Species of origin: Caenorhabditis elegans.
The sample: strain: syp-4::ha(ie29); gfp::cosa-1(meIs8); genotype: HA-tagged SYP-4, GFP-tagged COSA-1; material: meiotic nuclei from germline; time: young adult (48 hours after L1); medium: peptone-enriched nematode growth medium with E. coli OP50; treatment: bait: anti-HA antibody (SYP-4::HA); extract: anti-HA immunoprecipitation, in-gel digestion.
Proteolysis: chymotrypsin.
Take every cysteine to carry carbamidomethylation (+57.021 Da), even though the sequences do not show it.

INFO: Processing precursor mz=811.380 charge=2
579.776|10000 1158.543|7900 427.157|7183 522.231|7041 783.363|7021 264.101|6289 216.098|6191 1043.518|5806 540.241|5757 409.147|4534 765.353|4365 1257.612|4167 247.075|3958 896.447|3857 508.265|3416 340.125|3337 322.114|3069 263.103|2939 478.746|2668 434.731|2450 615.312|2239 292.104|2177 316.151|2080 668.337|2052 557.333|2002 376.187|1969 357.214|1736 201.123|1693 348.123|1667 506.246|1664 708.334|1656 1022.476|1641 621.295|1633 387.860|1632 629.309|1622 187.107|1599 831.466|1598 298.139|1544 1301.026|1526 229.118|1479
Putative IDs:
  DSHSLKDIFDVTNM	0.99
Monoisotopic mass: 1620.7454 Da | Matched intensity: 80% | Bond coverage: 10 of 13 | Protein match: ATP-dependent RNA helicase (B0511.6, O61815) | Protein positions: 480-493 | Species: Caenorhabditis elegans | Neutral mass: 1620.745 Da | Termini: one end was not made by the enzyme
Annotated peaks: 579.776 -> b10 2+, 1158.543 -> b10, 427.157 -> b4, 522.231 -> b5-H2O, 783.363 -> b7, 264.101 -> y2, 216.098 -> int TN, 1043.518 -> b9, 540.241 -> b5, 409.147 -> b4-H2O, 765.353 -> b7-H2O, 1257.612 -> b11, 247.075 -> y2-NH3, 896.447 -> b8, 340.125 -> b3, 322.114 -> b3-H2O, 263.103 -> int FD, 316.151 -> int DVT, 668.337 -> b6, 376.187 -> int DIF, 357.214 -> int LKD, 201.123 -> int SL, 348.123 -> y3-NH3, 629.309 -> b11 2+, 298.139 -> int DVT-H2O, 229.118 -> int DI